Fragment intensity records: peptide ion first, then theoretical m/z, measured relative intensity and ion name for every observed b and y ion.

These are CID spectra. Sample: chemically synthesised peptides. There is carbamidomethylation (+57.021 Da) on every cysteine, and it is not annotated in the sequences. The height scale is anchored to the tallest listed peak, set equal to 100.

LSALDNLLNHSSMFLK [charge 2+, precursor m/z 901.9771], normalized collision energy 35
260.197 = 2.8 <y2>
272.160 = 2.6 <b3>
385.245 = 2.7 <b4>
407.265 = 17.2 <y3>
482.239 = 4.9 <y8(2+)>
500.271 = 11.4 <b5>
538.306 = 16.4 <y4>
538.781 = 16.4 <y9(2+)>
546.296 = 0.7 <b10(2+)>
595.324 = 7.6 <y10(2+)>
614.314 = 8.6 <b6>
625.338 = 20.2 <y5>
633.328 = 4.8 <b12(2+)>
652.345 = 33.4 <y11(2+)>
698.848 = 7.5 <b13(2+)>
709.858 = 24.4 <y12(2+)>
712.370 = 42.8 <y6>
727.398 = 13.5 <b7>
766.401 = 75.3 <y13(2+)>
772.382 = 17.5 <b14(2+)>
801.919 = 61.0 <y14(2+)>
828.924 = 13.4 <b15(2+)>
840.483 = 12.4 <b8>
845.435 = 25.5 <y15(2+)>
849.429 = 59.0 <y7>
954.525 = 8.6 <b9>
963.472 = 94.0 <y8>
1076.556 = 100.0 <y9>
1091.584 = 33.7 <b10>
1178.616 = 18.9 <b11>
1189.640 = 33.8 <y10>
1265.648 = 13.3 <b12>
1303.683 = 62.2 <y11>
1396.689 = 23.5 <b13>
1418.710 = 30.8 <y12>
1531.794 = 3.5 <y13>
1543.757 = 31.7 <b14>
1602.831 = 2.9 <y14>
1656.841 = 26.6 <b15>
1689.863 = 0.5 <y15>

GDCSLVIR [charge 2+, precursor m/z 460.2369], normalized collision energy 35
173.056 = 8.6 <b2>
175.119 = 20.5 <y1>
250.681 = 0.2 <y4(2+)>
288.203 = 53.9 <y2>
294.197 = 0.5 <y5(2+)>
333.086 = 24.5 <b3>
374.213 = 100.0 <y6(2+)>
387.271 = 67.4 <y3>
420.118 = 7.1 <b4>
500.355 = 30.0 <y4>
533.202 = 27.4 <b5>
587.388 = 59.2 <y5>
632.271 = 29.8 <b6>
745.355 = 21.7 <b7>
747.418 = 18.4 <y6>
862.445 = 0.1 <y7>

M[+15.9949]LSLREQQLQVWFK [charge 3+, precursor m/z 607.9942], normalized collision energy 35
261.127 = 9.4 <b2>
290.168 = 0.3 <y4(2+)>
294.181 = 3.1 <y2>
309.176 = 0.5 <b5(2+)>
348.159 = 2.6 <b3>
354.197 = 0.9 <y5(2+)>
373.697 = 1.2 <b6(2+)>
410.739 = 1.0 <y6(2+)>
437.726 = 3.6 <b7(2+)>
461.243 = 1.3 <b4>
480.261 = 6.7 <y3>
501.755 = 7.0 <b8(2+)>
558.298 = 7.4 <b9(2+)>
579.329 = 12.2 <y4>
603.319 = 0.4 <y9(2+)>
617.344 = 1.4 <b5>
622.327 = 4.3 <b10(2+)>
671.861 = 6.5 <b11(2+)>
681.370 = 8.1 <y10(2+)>
707.388 = 12.6 <y5>
737.912 = 22.3 <y11(2+)>
746.387 = 3.8 <b6>
764.901 = 2.5 <b12(2+)>
781.428 = 100.0 <y12(2+)>
820.472 = 9.6 <y6>
837.970 = 11.0 <y13(2+)>
838.435 = 11.0 <b13(2+)>
874.445 = 2.3 <b7>
948.530 = 3.6 <y7>
1002.504 = 1.9 <b8>
1076.589 = 0.3 <y8>
1115.588 = 0.6 <b9>
1205.631 = 0.4 <y9>
1243.646 = 0.1 <b10>
1342.715 = 0.1 <b11>

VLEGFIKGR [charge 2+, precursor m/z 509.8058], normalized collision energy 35
175.119 = 5.1 <y1>
213.160 = 28.6 <b2>
232.140 = 14.2 <y2>
237.163 = 0.8 <y4(2+)>
310.698 = 2.8 <y5(2+)>
339.208 = 28.0 <y6(2+)>
342.202 = 7.0 <b3>
360.235 = 20.0 <y3>
399.224 = 3.2 <b4>
403.730 = 95.8 <y7(2+)>
460.272 = 68.4 <y8(2+)>
473.319 = 36.6 <y4>
546.292 = 9.4 <b5>
620.388 = 17.4 <y5>
659.376 = 8.6 <b6>
677.409 = 73.1 <y6>
787.471 = 5.6 <b7>
806.452 = 100.0 <y7>
844.493 = 4.2 <b8>
919.536 = 4.2 <y8>

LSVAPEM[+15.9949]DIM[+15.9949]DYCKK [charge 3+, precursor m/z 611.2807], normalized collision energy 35
201.123 = 4.7 <b2>
275.208 = 0.1 <y2>
300.192 = 3.3 <b3>
371.229 = 6.5 <b4>
430.686 = 0.2 <y6(2+)>
435.238 = 0.2 <y3>
468.282 = 0.1 <b5>
487.228 = 1.6 <y7(2+)>
544.741 = 19.4 <y8(2+)>
597.324 = 0.3 <b6>
598.302 = 1.9 <y4>
618.259 = 0.4 <y9(2+)>
682.780 = 1.1 <y10(2+)>
713.329 = 0.3 <y5>
731.307 = 100.0 <y11(2+)>
744.360 = 0.6 <b7>
766.825 = 76.9 <y12(2+)>
816.359 = 99.5 <y13(2+)>
843.365 = 0.6 <b14(2+)>
859.875 = 30.0 <y14(2+)>
860.364 = 30.0 <y6>
972.471 = 0.1 <b9>
973.448 = 0.4 <y7>
1088.475 = 0.1 <y8>
1234.533 = 0.1 <b11>
1235.510 = 0.1 <y9>
1364.553 = 0.1 <y10>
1397.596 = 0.1 <b12>

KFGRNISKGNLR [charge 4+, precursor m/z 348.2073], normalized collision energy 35
138.589 = 0.3 <b2(2+)>
163.769 = 0.3 <b4(3+)>
167.100 = 0.3 <b3(2+)>
175.119 = 16.8 <y1>
196.459 = 0.4 <y5(3+)>
201.627 = 2.2 <y3(2+)>
201.784 = 1.8 <b5(3+)>
225.470 = 1.1 <y6(3+)>
239.478 = 0.6 <b6(3+)>
263.164 = 2.5 <y7(3+)>
268.489 = 1.7 <b7(3+)>
276.171 = 2.0 <b2>
288.203 = 27.6 <y2>
294.185 = 11.5 <y5(2+)>
302.172 = 4.8 <b5(2+)>
330.194 = 8.8 <b9(3+)>
333.192 = 4.4 <b3>
358.714 = 1.7 <b6(2+)>
368.209 = 3.6 <b10(3+)>
451.264 = 8.7 <y8(2+)>
459.267 = 100.0 <y4>
466.277 = 11.1 <b8(2+)>
489.293 = 1.1 <b4>
494.788 = 2.0 <b9(2+)>
529.315 = 2.4 <y9(2+)>
557.826 = 5.5 <y10(2+)>
587.362 = 21.4 <y5>
603.336 = 0.1 <b5>
608.352 = 0.4 <b11(2+)>
631.360 = 0.4 <y11(2+)>
674.394 = 7.4 <y6>
716.420 = 0.1 <b6>
787.478 = 0.2 <y7>
803.452 = 0.9 <b7>
901.521 = 0.1 <y8>